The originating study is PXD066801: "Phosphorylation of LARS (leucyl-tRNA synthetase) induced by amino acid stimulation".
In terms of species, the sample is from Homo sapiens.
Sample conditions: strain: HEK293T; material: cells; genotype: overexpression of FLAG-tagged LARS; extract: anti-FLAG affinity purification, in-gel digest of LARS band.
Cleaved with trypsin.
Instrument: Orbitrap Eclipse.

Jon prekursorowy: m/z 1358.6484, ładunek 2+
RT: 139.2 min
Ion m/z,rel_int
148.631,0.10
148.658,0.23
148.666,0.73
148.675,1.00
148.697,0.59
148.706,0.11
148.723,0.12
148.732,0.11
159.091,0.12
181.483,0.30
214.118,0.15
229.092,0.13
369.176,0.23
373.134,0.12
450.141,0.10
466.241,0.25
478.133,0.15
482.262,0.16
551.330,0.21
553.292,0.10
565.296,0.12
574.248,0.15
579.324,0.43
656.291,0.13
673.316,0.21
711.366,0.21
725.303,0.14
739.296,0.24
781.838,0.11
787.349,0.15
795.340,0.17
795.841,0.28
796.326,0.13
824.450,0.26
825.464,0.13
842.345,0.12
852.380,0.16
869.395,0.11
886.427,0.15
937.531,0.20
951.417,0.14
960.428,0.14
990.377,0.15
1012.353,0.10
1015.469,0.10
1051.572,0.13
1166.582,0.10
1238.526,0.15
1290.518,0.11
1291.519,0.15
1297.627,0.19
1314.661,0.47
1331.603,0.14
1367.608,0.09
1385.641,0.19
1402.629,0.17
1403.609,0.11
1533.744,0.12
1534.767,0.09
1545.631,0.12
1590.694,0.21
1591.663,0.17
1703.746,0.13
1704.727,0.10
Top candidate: NVSTGDVNVEMNAAPGVDLTQLLNNM [strong, 90%]
Elemental formula: C112H186N32O42S2; Calculated mass: 2715.2844 Da; Precursor error: -0.8 ppm; Matched intensity: 10%; Cleavages seen: 6 of 25; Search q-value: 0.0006; Protein: Keratin, type I cytoskeletal 10 (KRT10, P13645); Location: 296-321; Organism: Homo sapiens; Precursor neutral mass: 2715.282 Da
Ions assigned:
214.12  b2
574.25  b6
656.29  b7-NH3
673.32  b7
869.40  b9-NH3
886.43  b9
1015.47  b10
1402.63  b14